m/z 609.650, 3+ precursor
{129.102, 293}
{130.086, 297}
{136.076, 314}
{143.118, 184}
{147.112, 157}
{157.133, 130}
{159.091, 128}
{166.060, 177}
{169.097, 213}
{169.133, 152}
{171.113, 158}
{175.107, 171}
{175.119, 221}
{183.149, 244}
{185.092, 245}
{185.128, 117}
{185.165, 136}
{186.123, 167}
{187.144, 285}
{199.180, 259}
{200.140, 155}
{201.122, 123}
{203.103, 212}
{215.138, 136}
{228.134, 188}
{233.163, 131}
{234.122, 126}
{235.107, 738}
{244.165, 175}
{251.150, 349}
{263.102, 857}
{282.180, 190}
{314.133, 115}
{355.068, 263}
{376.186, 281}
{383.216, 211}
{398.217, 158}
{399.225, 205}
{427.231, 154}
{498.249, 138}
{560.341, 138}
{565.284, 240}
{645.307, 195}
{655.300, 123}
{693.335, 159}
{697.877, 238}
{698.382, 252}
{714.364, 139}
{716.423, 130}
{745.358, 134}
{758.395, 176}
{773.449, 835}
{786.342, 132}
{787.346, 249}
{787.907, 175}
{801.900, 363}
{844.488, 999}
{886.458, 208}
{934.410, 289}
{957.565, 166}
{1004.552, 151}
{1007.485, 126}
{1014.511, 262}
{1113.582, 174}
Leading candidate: TTETPALVQQLFDHAR (confident, 99%)
Elemental formula: C80H127N23O26
Theoretical neutral mass: 1825.9323 Da
Intensity explained: 19%
Bond coverage: 9 of 15
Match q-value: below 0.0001
From protein: 5'-3' exoribonuclease 2 (100119339, A0A7M7IUX8)
Observed mass: 1825.928 Da
Stretches of unproven order: E3-T4, P5-L7, F12-D13, H14-A15
Ions assigned:
  175.119 y_1
  383.216 y_3
  645.307 y_5
  758.395 y_6
  886.458 y_7
  1014.511 y_8
  1113.582 y_9
  697.877 y_12^2
  203.103 b_2
  714.364 b_7
  185.092 b_2-H2O
  314.133 b_3-H2O
  175.107 a_2
  698.382 y_12^2 iso1
Likely interfering peptide: DFIAGGVAAAISK, charge 2, m/z 610.34; its peaks: y_1 147.112, b_2 263.102, b_3 376.186, y_6 560.341, y_9 773.449, y_10 844.488

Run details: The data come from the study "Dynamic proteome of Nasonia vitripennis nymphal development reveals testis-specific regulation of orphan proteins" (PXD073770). Sample species: Nasonia vitripennis. Digestion enzyme: trypsin. Recorded on Q Exactive HF.